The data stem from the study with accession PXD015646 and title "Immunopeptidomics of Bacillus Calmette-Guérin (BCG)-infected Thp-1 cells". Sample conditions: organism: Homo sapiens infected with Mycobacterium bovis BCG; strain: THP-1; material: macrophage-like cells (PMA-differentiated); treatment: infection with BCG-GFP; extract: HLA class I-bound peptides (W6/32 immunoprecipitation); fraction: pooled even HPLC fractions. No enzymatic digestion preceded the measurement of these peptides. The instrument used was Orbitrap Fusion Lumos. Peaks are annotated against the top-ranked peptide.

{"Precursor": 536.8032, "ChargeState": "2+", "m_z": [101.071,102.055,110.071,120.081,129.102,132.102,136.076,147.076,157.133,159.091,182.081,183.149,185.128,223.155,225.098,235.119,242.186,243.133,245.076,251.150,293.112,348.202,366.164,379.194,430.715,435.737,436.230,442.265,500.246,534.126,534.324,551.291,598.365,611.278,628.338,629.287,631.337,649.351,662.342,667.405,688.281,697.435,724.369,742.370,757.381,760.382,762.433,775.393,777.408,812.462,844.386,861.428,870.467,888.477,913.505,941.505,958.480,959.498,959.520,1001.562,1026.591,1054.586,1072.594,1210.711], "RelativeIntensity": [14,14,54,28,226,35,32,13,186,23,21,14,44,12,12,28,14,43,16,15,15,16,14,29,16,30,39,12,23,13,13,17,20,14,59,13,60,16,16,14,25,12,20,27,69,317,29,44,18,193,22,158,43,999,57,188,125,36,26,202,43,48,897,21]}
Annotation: 102.055 (imm(E)), 132.102 (y1), 157.133 (a2), 185.128 (b2), 242.186 (LK internal), 243.133 (y2-H2O), 245.076 (DE internal), 435.737 (y7-H2O^2+), 436.230 (y7-NH3^2+), 442.265 (b4), 500.246 (ERVD internal), 598.365 (b5), 631.337 (y5), 697.435 (b6), 742.370 (y6-H2O), 760.382 (y6), 812.462 (b7), 870.467 (y7-H2O), 888.477 (y7), 913.505 (a8), 941.505 (b8), 1001.562 (y8), 1072.594 (precursor)
Call: ALKERVDEL
Confidence: high
Runners-up: none
Modified residues: none; Calculated mass: 1071.5924 Da; Mass error: -0.5 ppm; Share of listed intensity explained: 71%; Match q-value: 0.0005; Source protein: Dynactin subunit 1 (DCTN1, Q14203); Observed mass: 1071.592 Da